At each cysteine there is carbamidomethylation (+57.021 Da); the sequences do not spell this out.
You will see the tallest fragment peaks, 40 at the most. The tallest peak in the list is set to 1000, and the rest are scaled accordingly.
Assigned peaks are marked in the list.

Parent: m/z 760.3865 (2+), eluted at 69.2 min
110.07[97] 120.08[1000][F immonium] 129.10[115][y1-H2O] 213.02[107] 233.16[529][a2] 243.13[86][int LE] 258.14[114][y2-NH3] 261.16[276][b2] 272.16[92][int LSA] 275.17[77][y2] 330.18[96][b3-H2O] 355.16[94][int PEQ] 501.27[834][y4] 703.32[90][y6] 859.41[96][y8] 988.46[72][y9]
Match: FLSALEGVSDPEQK
Confidence: 90%
PTMs: none | Share of listed intensity explained: 95% | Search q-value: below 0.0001 | Precursor neutral mass: 1518.758 Da | Order not fixed by the main ion series: F1-L2, S3-L5, G7-V8, S9-D10, P11-E12, Q13-K14

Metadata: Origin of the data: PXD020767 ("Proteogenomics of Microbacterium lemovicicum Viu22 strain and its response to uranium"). Derived from Microbacterium sp. LEw-1055. The sample: strain: Viu22. Digest: trypsin. Instrument for these spectra: Q Exactive HF.